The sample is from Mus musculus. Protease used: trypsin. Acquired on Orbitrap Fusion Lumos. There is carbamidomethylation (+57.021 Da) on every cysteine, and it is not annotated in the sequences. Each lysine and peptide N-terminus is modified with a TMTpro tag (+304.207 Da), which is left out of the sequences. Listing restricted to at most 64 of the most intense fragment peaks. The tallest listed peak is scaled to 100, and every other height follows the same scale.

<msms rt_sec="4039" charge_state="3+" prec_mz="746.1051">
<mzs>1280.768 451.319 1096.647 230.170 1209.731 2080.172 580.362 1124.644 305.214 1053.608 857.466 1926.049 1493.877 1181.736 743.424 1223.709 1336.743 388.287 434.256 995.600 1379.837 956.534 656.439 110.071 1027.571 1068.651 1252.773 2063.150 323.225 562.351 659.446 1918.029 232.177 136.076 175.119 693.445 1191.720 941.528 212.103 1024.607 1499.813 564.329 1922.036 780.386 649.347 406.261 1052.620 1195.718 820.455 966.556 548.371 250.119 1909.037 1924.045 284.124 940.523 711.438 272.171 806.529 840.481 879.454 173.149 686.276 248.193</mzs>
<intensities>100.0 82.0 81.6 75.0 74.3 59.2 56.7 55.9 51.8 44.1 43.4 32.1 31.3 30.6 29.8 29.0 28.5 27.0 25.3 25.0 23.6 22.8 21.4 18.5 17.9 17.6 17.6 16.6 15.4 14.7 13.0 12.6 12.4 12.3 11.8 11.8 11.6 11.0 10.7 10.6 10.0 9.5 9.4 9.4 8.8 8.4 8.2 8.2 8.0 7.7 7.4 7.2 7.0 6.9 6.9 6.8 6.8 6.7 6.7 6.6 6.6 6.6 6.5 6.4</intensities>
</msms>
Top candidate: EKETLAVNYEK
Certainty: near certain
Not ruled out: none
PTMs: only the fixed ones
Molecular formula: C82[13C]21H169N17[15N]6O30
Mass error: +0.1 ppm
Share of listed intensity explained: 54%
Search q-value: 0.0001
Protein match: Coiled-coil domain-containing protein 6 (Ccdc6, D3YZP9)
Residues whose order the peaks leave open: K2-E3
Explained peaks:
451.32: y1 +K
580.36: y2 +E
743.42: y3 +Y
857.47: y4 +N
956.53: y5 +V
1027.57: y6 +A
434.26: b1 +E
995.60: b3 +KE
1096.65: b4 +T
1209.73: b5 +L
1280.77: b6 +A
1379.84: b7 +V
1493.88: b8 +N
562.35: y2-H2O
1191.72: b5-H2O
820.46: b9-NH3++
406.26: a1
1068.65: a4
1181.74: a5
1252.77: a6
136.08: immonium Y
305.21: tag ion